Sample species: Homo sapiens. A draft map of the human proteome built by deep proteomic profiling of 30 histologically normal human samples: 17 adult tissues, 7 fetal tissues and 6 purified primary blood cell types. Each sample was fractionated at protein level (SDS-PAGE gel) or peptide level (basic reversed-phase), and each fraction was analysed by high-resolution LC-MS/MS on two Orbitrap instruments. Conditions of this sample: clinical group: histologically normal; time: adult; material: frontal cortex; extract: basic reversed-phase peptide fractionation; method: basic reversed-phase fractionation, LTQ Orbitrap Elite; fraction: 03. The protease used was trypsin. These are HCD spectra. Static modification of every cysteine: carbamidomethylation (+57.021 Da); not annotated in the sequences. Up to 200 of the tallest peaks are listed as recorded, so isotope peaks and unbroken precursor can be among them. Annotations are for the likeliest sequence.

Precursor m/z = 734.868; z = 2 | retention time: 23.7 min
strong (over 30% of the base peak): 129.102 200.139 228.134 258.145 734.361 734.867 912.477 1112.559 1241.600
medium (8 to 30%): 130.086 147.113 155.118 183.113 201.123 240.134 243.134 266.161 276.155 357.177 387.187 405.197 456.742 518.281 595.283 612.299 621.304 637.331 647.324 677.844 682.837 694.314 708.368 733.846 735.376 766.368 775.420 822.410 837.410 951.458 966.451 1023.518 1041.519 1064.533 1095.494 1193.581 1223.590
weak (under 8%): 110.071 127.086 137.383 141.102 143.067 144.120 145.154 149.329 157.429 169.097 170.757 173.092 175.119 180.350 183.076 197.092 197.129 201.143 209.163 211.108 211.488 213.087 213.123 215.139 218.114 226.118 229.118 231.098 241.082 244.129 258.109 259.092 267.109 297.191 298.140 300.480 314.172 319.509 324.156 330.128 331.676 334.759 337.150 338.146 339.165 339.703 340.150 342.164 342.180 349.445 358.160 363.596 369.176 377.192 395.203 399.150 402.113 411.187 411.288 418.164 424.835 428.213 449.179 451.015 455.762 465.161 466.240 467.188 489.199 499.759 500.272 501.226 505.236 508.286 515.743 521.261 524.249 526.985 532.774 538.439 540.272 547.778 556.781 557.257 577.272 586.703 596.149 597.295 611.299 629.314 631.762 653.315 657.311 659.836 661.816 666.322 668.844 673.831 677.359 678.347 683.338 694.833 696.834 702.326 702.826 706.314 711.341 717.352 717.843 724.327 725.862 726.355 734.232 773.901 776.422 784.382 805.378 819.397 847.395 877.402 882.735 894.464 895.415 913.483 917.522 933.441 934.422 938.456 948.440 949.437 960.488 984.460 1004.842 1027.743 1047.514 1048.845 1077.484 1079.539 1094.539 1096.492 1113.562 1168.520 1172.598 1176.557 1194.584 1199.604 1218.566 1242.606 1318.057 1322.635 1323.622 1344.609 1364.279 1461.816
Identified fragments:
200.139	a2
228.134	b2
734.867	precursor++
1112.559	y9
1241.600	y10
258.145	y2-H2O
129.102	y1-H2O
912.477	y7
775.420	y6
357.177	b3
276.155	y2
147.113	y1
647.324	y5
387.187	y3-H2O
621.304	y10++
1041.519	y8
612.299	y10-H2O++
130.086	y1-NH3
518.281	y4
1223.590	y10-H2O
266.161	internal HK
735.376	precursor++ 13C
822.410	b7
694.314	b6
1193.581	b10
456.742	y7++
951.458	b8
677.844	y11++
405.197	y3
1023.518	y8-H2O
243.134	internal LE
1064.533	b9
340.150	b3-NH3
726.355	precursor-NH3++
725.862	precursor-H2O++
110.071	immonium H
629.314	y5-H2O
211.108	b2-NH3
428.213	b4
913.483	y7 13C
666.322	a6
466.240	internal AQ(deam)HK
338.146	internal AQ(deam)H
933.441	b8-H2O
678.347	y11++ 13C
500.272	y4-H2O
894.464	y7-H2O
556.781	y9++
1242.606	y10 13C
215.139	internal LE-CO
1194.584	b10 13C
395.203	internal Q(deam)HK
241.082	internal EE-H2O
1113.562	y9 13C
467.188	internal EAQ(deam)H
259.092	internal EE
267.109	internal Q(deam)H
521.261	y8++
934.422	b8-NH3
776.422	y6 13C
508.286	internal HKEL
339.165	b3-H2O
411.187	b4-NH3
524.249	internal Q(deam)HKE
1176.557	b10-NH3
557.257	b5
597.295	b10++
668.844	y11-H2O++
1094.539	y9-H2O
805.378	b7-NH3
661.816	b11++
201.143	a2 13C
1047.514	b9-NH3
547.778	y9-H2O++
314.172	internal LEA
532.774	b9++
231.098	internal EE-CO
330.128	internal EAQ(deam)
Sequences that fit:
#1 NLEAQ(deam)HKELEEK, high, 99%
Calculated monoisotopic mass: 1467.7205 Da; Intensity explained: 65%; Backbone bonds with an ion: 11 of 11; Protein match: Septin-7 (SEPTIN7, Q16181); Neutral mass: 1467.721 Da